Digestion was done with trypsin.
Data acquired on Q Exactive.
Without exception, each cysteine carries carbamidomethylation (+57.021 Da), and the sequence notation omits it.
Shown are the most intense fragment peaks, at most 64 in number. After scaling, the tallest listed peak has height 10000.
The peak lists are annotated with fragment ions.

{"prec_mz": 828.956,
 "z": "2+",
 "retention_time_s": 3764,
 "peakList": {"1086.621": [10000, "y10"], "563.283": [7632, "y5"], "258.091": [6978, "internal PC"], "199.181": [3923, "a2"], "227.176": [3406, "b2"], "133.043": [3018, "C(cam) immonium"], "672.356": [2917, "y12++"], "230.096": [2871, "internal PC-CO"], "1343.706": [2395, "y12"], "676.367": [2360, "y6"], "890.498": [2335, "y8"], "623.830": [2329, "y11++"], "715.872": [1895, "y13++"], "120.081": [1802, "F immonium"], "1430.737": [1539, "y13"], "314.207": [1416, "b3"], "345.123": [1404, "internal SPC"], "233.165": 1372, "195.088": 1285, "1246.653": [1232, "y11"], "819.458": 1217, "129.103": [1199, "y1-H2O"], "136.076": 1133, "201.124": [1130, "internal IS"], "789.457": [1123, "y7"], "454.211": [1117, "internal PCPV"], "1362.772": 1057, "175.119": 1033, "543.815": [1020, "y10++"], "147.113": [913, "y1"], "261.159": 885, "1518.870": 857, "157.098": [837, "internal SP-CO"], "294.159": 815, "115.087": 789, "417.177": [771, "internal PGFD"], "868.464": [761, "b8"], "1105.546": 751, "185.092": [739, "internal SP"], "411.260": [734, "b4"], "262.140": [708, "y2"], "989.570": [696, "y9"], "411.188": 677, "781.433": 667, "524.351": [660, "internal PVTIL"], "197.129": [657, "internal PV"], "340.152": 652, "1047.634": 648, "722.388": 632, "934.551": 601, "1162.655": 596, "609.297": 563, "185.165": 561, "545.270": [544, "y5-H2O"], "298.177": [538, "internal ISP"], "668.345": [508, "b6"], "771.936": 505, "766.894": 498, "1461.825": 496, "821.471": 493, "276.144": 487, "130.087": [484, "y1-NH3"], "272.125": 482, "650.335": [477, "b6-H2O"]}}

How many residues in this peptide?
Its length is 15 residues.

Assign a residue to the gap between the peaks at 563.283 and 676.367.
The difference is 113.084, which corresponds to leucine or isoleucine (L/I), residue mass 113.084.

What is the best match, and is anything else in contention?
IISPCPVTILPGFDK
Certainty: 99%

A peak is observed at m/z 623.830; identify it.
Peak at m/z 623.830, assigned y11++: the last 11 residues (CPVTILPGFDK), charge 2+.

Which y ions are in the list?
y1, y2, y5, y6, y7, y8, y9, y10, y11, y12 and y13.